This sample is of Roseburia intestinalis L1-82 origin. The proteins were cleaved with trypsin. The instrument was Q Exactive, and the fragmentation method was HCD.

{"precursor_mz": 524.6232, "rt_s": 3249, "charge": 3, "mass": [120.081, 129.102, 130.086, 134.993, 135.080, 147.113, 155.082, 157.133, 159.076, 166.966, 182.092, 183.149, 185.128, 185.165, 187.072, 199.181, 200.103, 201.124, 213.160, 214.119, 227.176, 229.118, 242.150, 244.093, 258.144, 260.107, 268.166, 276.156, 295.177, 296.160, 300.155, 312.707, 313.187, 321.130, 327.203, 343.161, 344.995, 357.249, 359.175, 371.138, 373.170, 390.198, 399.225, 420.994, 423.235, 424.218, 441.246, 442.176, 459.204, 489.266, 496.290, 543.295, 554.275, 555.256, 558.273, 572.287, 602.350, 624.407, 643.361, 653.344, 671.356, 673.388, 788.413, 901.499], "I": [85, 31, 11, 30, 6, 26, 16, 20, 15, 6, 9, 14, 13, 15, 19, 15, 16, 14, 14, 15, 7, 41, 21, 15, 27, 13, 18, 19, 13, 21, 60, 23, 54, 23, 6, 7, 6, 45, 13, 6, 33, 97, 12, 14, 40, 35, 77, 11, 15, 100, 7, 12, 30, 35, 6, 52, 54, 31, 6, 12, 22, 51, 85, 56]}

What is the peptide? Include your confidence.
* QAIQMVLDALVNEK (0.99)

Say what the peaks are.
129.102 [y1-H2O+], 130.086 [y1-NH3+], 147.113 [y1+], 157.133 [internal AI-CO], 159.076 [internal DA-CO], 182.092 [b2-H2O+], 185.128 [internal AI], 185.165 [internal VL-CO], 187.072 [internal DA], 200.103 [b2+], 201.124 [internal LD-CO], 213.160 [internal VL], 214.119 [internal VN], 229.118 [internal LD], 242.150 [internal IQ], 244.093 [internal NE], 258.144 [y2-H2O+], 260.107 [internal QM], 276.156 [y2+], 295.177 [b3-H2O+], 296.160 [b3-NH3+], 300.155 [internal LDA], 313.187 [b3+], 327.203 [internal LVN], 343.161 [internal VNE], 359.175 [internal QMV], 373.170 [y3-NH3+], 390.198 [y3+], 399.225 [internal VLDA], 423.235 [b4-H2O+], 424.218 [b4-NH3+], 441.246 [b4+], 489.266 [y4+], 554.275 [b5-H2O+], 555.256 [b5-NH3+], 572.287 [b5+], 602.350 [y5+], 643.361 [a6+], 653.344 [b6-H2O+], 671.356 [b6+], 673.388 [y6+], 788.413 [y7+], 901.499 [y8+]